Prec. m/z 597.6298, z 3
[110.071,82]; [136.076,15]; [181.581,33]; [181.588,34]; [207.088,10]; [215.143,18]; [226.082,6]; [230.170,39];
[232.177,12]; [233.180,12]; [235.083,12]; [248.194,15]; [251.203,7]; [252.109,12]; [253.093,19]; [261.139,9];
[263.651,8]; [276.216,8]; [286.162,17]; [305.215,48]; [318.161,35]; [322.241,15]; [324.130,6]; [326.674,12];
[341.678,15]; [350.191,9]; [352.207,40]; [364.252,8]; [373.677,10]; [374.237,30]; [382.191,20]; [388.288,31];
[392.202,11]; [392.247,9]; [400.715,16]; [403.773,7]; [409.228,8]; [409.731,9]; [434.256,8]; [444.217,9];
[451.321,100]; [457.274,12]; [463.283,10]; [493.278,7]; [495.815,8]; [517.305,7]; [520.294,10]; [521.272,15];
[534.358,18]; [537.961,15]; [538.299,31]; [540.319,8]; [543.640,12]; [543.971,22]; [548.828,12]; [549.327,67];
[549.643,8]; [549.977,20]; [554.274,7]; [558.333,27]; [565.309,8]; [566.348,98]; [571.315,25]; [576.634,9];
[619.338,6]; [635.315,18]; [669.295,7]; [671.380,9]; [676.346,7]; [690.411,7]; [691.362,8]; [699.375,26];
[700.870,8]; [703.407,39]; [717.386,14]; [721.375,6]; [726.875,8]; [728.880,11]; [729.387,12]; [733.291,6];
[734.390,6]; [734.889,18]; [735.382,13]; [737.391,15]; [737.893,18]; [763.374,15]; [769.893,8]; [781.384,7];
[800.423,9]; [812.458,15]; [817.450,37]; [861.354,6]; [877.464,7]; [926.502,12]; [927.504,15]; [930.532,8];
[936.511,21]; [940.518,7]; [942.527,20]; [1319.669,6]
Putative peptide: (tmtpro)-S(ph)M(ox)NQINHDK(tmtpro), probability 0.99
Calculated mass: 1789.8679 Da
Mass error: -0.2 ppm
Matched intensity: 33%
Bond coverage: 7 of 8
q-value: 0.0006
Source protein: Pseudouridylate synthase, putative (PF3D7_0914000, Q8I312)
Neutral mass: 1789.868 Da
Identified fragments: immonium H 110.071, intact tag 305.215, y(3)++ 352.207, y(4)-NH3++ 400.715, y(4)++ 409.228, y(4)++ 13C 409.731, a(1) 444.217, y(1) 451.321, b(2)-H3PO4 521.272, y(2) 566.348, b(3)-H3PO4 635.315, b(3)-CH4SO 669.295, y(3) 703.407, b(3) 733.291, b(4)-H3PO4 763.374, y(4)-NH3 800.423, y(4) 817.450, b(4) 861.354, y(5) 930.532, y(8) 1319.669

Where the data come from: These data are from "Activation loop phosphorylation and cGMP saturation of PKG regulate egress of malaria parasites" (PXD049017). Taxon: Plasmodium falciparum 3D7. Sample conditions: strain: 3D7; material: schizonts; treatment: compound 2 for 2 h then washout for 15 min; extract: phosphopeptides (SMOAC TiO2 and Fe-NTA), high pH reversed-phase fraction; tmt mix: PKG-GFP control, pkg T695A and pkg T695E lines (rapamycin treated), 3 biological x 2 technical replicates; fraction: 4. The enzyme used for digestion was trypsin. Instrument and fragmentation method: Orbitrap Eclipse, HCD.